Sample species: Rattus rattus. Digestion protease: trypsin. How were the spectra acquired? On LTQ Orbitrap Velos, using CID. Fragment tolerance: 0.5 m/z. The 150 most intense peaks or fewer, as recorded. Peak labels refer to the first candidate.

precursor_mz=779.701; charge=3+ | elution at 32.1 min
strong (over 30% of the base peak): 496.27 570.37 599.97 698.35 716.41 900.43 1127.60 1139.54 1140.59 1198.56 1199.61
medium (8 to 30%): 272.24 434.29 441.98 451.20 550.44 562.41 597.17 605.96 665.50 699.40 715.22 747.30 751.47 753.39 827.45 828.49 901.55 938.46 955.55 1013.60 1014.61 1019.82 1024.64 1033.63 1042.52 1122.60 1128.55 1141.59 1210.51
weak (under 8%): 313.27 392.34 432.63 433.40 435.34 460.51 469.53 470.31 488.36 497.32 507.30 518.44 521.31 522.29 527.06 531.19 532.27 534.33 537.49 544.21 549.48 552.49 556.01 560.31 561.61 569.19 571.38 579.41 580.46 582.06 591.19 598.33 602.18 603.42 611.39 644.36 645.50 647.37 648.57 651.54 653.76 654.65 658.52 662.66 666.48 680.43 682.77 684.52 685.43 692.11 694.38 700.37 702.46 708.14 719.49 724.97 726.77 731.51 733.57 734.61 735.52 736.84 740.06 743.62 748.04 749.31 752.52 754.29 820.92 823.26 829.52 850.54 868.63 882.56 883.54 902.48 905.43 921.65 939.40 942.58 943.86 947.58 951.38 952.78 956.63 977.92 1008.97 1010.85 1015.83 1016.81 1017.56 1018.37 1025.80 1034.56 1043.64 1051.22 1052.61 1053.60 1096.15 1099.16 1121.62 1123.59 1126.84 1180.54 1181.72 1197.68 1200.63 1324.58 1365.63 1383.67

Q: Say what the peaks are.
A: {"1139.54": "y10", "570.37": "y10++", "1198.56": "b8", "599.97": "b8++", "900.43": "b5", "1140.59": "y10 isotope", "698.35": "y6", "1127.60": "b7", "1199.61": "b8 isotope", "496.27": "y4", "827.45": "y7 or y15++", "272.24": "y2", "1013.60": "b6", "901.55": "b5 isotope", "1042.52": "y9", "434.29": "b1", "1033.63": "b16++", "605.96": "y11++", "1024.64": "b16-H2O++", "955.55": "y8", "753.39": "b4-H2O", "1014.61": "b6 isotope", "699.40": "y6 isotope", "1210.51": "y11", "1128.55": "b7 isotope", "938.46": "y8-NH3", "497.32": "y4 isotope", "939.40": "y8-NH3 isotope", "1043.64": "y9 isotope", "611.39": "y5", "435.34": "b1 isotope", "956.63": "y8 isotope", "754.29": "b4-H2O isotope", "1324.58": "y12"}

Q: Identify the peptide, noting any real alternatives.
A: (itraq8)-EYSSELNAPSQESDSHPR, confident, 99%

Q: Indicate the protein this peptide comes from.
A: RNA-binding protein 25 (Rbm25, A0A8I6GMR5, Rattus norvegicus), residues 235 to 252 (shared; other genes: 3).

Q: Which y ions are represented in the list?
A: y2, y4, y5, y6, y8, y9, y10, y11 and y12.

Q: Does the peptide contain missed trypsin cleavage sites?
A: No, none.